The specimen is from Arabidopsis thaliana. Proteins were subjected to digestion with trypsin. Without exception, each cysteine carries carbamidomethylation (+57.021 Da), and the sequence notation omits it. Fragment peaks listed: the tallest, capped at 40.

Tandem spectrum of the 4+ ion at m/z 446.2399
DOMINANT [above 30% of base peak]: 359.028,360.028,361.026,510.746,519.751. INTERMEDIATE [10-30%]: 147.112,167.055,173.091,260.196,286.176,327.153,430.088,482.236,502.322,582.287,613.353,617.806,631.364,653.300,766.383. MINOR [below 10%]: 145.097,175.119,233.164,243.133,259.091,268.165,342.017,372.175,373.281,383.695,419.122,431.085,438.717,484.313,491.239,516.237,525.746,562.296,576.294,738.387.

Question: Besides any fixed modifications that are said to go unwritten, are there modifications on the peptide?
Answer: The answer is no.

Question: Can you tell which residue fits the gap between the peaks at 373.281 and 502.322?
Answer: The spacing comes out at 129.041. That corresponds to glutamate (E), residue mass 129.043.

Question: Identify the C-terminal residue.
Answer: The residue is lysine (K).

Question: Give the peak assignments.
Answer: b_9 2+ 519.75, b_9-H2O 2+ 510.75, b_5 653.30, y_1 147.11, y_2 260.20, b_6 766.38, b_5 2+ 327.15, y_5 631.36, b_8-H2O 2+ 482.24, y_4 502.32, y_5-H2O 613.35, y_3 373.28, b_8 2+ 491.24, b_10 2+ 576.29, b_6 2+ 383.70, a_6 738.39, y_4-H2O 484.31, internal LEE 372.18, b_7-H2O 2+ 438.72, internal EE 259.09, b_4 516.24, internal LE 243.13

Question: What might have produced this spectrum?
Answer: ERTEHIQSGLEELIK (prob. 99%)